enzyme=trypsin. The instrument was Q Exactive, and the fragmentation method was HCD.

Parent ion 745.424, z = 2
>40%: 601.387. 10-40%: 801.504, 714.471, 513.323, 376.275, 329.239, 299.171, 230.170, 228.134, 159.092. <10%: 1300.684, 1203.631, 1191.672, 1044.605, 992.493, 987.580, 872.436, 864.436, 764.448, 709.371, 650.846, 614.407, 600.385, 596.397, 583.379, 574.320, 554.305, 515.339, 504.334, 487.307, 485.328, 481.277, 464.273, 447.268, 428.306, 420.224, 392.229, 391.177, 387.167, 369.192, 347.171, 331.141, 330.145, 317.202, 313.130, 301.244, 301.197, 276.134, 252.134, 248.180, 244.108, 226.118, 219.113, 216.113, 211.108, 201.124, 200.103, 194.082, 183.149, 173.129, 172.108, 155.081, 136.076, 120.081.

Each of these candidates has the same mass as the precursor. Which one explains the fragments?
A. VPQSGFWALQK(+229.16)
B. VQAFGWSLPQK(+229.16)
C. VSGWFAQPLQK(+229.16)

(B)

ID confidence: very strong
Fragment matches:
  120.081 immonium F
  159.092 immonium W
  172.108 internal-QA-CO
  173.129 internal-SL-CO
  200.103 internal-QA
  201.124 internal-SL
  211.108 b2-NH3
  216.113 internal-GW-CO
  219.113 internal-AF
  226.118 internal-PQ
  228.134 b2
  230.170 cleaved tag
  244.108 internal-GW
  276.134 internal-AFG
  299.171 b3
  313.130 internal-GWS-H2O
  331.141 internal-GWS
  347.171 internal-QAF
  376.275 y1
  391.177 internal-FGW
  487.307 y2-NH3
  504.334 y2
  583.379 y3-H2O
  601.387 y3
  714.471 y4
  801.504 y5
  872.436 b8-NH3
  987.580 y6
  1044.605 y7
  1191.672 y8